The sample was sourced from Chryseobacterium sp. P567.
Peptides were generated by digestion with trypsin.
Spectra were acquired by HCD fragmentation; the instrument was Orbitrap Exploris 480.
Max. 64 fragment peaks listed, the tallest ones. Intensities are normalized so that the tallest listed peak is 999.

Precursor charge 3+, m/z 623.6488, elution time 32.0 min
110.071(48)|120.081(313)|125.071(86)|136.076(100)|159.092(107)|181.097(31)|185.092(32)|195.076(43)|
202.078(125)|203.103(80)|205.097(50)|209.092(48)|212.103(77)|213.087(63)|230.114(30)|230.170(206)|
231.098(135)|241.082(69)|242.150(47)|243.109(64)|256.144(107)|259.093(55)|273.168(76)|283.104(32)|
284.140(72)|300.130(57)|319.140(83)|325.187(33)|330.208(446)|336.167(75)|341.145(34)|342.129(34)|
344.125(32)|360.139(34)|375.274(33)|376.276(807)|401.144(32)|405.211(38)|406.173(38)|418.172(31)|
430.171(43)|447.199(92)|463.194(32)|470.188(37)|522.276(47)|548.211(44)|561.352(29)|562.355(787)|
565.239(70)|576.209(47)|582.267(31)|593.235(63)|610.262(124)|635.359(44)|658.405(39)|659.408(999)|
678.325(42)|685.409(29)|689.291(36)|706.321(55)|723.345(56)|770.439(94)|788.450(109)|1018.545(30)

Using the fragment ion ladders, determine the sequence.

Precursor m/z 623.6488, charge 3+, neutral mass 1867.925 Da.

The y ladder begins at 19.018 (water plus a proton) and is read from the C-terminus:
y1 376.276: +357.258 = K(+229.16)
y2 562.355: +186.079 = W
y3 659.408: +97.053 = P
y4 788.450: +129.042 = E
y6 1018.545: +230.095 = tentatively E + T, or M + V, order unknown
From the last y ion up to MH+: 850.39 = unidentified residues

b series, N-terminal end first, starting from the mass of a proton (1.007):
b2 205.097: +204.090 = tentatively F + G, order unknown
b3 319.140: +114.043 = N
b4 447.199: +128.059 = Q
b5 610.262: +163.063 = Y
b6 723.345: +113.083 = L/I

b 723.345 plus y 1018.545 differs from the neutral mass plus two protons by 128.05 = Q

These steps get as far as {204.090}NQYLQ{230.095}EPWK(tmt), leaving the gaps open. Any L could be I.

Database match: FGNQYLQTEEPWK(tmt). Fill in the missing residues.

204.090 = FG (calculated 204.090)
230.095 = TE (calculated 230.090)
Calculated mass 1867.931 Da; observed 1867.925 Da.

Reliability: confident, 99%
Identified fragments:
F immonium	120.081
Y immonium	136.076
W immonium	159.092
int TE-CO	203.103
b_2	205.097
int QT-H2O	212.103
int TE-H2O	213.087
int QT	230.114
intact tag	230.170
int TE	231.098
int EE-H2O	241.082
int LQ	242.150
int NQ	243.109
int PW-CO	256.144
int EE	259.093
y_2-NH3++	273.168
int PW	284.140
int GNQ	300.130
b_3	319.140
y_3++	330.208
int TEE-H2O	342.129
int TEE	360.139
y_1	376.276
int QYL	405.211
int NQY	406.173
b_4-NH3	430.171
b_4	447.199
int GNQY	463.194
y_2	562.355
a_5	582.267
b_5-NH3	593.235
b_5	610.262
y_3	659.408
b_6-NH3	706.321
b_6	723.345
y_4-H2O	770.439
y_4	788.450
y_6	1018.545